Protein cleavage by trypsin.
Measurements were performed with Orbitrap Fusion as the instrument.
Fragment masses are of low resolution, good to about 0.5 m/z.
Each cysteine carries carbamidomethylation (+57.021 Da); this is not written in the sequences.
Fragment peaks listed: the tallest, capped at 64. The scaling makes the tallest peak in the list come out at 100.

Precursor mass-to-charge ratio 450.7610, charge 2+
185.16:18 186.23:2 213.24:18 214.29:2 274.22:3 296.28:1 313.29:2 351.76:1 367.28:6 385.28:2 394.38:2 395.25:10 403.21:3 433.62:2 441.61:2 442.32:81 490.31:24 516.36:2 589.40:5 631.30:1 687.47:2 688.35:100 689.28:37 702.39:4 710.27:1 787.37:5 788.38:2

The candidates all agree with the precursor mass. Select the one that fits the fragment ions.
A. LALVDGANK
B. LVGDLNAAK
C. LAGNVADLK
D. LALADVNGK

B = LVGDLNAAK. The b and y ion matches total 3 for A, 8 for B, 3 for C and 3 for D.

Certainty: very high
Fragment assignments: y4 at 403.21 | y5 at 516.36 | y7 at 688.35 | y8 at 787.37 | y8 2+ at 394.38 | b2 at 213.24 | b4-H2O at 367.28 | a2 at 185.16 | parent-H2O 2+ at 441.61 | y7 M+1 at 689.28 | y8 M+1 at 788.38